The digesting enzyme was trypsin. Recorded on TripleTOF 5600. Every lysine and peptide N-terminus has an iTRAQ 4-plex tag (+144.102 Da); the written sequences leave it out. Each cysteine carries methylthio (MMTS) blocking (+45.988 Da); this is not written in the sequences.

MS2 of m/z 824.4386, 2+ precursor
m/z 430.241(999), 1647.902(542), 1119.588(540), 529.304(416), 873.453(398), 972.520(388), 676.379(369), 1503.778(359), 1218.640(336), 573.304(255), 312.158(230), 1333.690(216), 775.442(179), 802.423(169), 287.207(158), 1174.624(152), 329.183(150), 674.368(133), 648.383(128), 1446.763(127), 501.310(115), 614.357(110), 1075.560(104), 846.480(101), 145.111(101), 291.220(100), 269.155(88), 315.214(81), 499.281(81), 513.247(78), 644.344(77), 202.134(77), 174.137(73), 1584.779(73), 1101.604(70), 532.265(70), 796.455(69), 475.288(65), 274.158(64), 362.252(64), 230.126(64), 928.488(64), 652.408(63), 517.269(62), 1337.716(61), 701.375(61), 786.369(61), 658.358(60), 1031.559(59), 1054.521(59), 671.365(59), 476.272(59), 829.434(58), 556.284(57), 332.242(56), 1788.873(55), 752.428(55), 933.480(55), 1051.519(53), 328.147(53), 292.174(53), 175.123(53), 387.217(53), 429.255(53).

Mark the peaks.
573.304: y5, 674.368: y6, 802.423: y7, 873.453: y8, 972.520: y9, 1119.588: y10, 1218.640: y11, 1333.690: y12, 1446.763: y13, 202.134: b1, 315.214: b2, 430.241: b3, 529.304: b4, 676.379: b5, 775.442: b6, 846.480: b7, 556.284: y5-NH3, 1101.604: y10-H2O, 658.358: b5-H2O, 174.137: a1, 501.310: a4, 648.383: a5

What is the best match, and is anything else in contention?
GLDVFVAQTPFPGR
How sure: confident

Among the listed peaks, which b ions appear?
b1, b2, b3, b4, b5, b6 and b7.

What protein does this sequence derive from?
Glycosyltransferase family 1 protein (DN052_11295, A0A2W1K313), residues 185 to 198; it is shared, with other genes numbering 1.